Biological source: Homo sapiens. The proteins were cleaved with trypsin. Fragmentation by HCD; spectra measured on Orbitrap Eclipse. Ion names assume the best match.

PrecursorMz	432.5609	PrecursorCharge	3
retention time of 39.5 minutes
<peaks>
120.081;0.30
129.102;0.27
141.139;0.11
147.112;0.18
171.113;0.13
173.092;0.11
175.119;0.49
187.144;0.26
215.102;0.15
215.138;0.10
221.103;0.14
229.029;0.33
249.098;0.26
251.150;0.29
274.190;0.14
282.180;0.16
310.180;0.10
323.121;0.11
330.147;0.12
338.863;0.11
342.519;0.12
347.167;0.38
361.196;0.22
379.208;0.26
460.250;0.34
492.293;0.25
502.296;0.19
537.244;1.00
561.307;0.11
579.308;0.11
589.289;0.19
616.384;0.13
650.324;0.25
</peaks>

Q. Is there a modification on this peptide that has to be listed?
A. No modifications to list.

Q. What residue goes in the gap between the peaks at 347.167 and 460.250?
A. A difference of 113.083 is observed; it matches leucine or isoleucine (L/I), residue mass 113.084.

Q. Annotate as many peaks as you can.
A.
m/z 175.119: y1 +R
m/z 347.167: y3 +GD
m/z 460.250: y4 +I
m/z 589.289: y5 +E
m/z 251.150: b2 +HL
m/z 379.208: b3 +Q
m/z 492.293: b4 +I
m/z 361.196: b3-H2O
m/z 561.307: b5-H2O

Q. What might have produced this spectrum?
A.
  HLQISQEIGDR (very high, 99%)